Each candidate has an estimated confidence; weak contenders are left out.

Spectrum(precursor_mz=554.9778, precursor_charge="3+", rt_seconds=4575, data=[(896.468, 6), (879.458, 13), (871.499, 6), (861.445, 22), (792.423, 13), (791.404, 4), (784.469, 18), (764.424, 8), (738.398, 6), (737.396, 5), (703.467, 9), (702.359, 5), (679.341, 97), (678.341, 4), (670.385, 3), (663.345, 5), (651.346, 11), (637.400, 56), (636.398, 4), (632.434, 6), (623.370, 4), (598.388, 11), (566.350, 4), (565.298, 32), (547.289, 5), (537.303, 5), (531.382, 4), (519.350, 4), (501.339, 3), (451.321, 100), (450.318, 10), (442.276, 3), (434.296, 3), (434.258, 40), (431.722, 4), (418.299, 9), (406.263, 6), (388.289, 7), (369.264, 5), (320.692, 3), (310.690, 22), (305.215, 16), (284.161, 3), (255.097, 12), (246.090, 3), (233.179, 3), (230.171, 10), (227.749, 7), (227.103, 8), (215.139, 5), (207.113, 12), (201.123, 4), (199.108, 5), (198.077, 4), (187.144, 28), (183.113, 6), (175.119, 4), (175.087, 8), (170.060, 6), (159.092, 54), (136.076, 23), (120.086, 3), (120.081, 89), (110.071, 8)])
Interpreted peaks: y(1) = 451.321, y(2) = 637.400, y(3) = 784.469, y(4) = 871.499, b(1) = 434.258, b(2) = 565.298, b(3) = 679.341, b(4) = 792.423, b(5) = 879.458, y(1)-NH3 = 434.296, y(2)-NH3²⁺ = 310.690, b(2)-H2O = 547.289, b(5)-H2O = 861.445, a(1) = 406.263, a(2) = 537.303, a(3) = 651.346, internal IS-H2O = 183.113, internal IS = 201.123, internal MN = 246.090, imm. F = 120.081, imm. W = 159.092, whole tag = 305.215
Best candidate: (tmtpro)-EMNISFWK(tmtpro)
Estimated probability: 99%
Monoisotopic mass: 1661.9096 Da
Precursor error: +1.2 ppm
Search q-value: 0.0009
Protein match: Cytoskeleton-associated protein 2-like (CKAP2L, Q8IYA6)
Organism: Homo sapiens
Order not shown by the fragments: none

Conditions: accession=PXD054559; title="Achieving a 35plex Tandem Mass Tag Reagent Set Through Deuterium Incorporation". Sample organism: Homo sapiens. The enzyme used for digestion was trypsin. MS2 fragmentation method: HCD.